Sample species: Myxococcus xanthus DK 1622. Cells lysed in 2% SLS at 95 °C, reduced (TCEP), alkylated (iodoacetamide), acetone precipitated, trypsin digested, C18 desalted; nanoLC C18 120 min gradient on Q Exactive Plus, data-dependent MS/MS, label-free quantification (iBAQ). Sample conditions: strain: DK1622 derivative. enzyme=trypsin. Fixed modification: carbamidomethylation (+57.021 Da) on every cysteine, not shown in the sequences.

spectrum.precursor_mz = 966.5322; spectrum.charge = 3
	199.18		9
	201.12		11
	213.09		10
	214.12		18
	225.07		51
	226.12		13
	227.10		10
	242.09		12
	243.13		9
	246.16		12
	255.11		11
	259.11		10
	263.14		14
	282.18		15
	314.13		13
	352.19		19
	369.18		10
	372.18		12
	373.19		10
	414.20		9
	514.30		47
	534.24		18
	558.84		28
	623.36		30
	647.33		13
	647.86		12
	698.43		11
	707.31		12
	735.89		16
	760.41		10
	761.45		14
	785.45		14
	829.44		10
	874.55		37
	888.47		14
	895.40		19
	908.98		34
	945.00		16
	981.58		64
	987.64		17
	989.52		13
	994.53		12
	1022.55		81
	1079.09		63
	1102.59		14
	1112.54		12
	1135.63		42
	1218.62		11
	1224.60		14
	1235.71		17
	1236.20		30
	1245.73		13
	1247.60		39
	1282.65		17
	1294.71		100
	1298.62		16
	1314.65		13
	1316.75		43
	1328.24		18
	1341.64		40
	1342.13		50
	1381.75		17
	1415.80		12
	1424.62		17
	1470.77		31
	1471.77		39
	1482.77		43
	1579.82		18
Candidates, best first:
1) LVAHLQVLLEEAVTSPDTPVSALPLER [90%]
Modifications: none
Calculated mass: 2896.5910 Da
Precursor mass error: -5.6 ppm
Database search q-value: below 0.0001
Protein match: Non-ribosomal peptide synthetase/polyketide synthase (MXAN_3779, Q1D5W2)
Location: 10181-10207
Organism: Myxococcus xanthus
Residues whose order the peaks leave open: L1-L8, P16-T18, P19-V20, A22-L23, P24-R27
Peaks accounted for: y4+ = 514.30, y6+ = 698.43, y7+ = 785.45, y9+ = 981.58, y12+ = 1294.71, y12++ = 647.86, y13+ = 1381.75, y14+ = 1482.77, b8+ = 874.55, b9+ = 987.64, b10++ = 558.84, b11+ = 1245.73, b11++ = 623.36, b12+ = 1316.75, b13+ = 1415.80, ALP internal = 282.18, PDT internal = 314.13, LEE internal = 372.18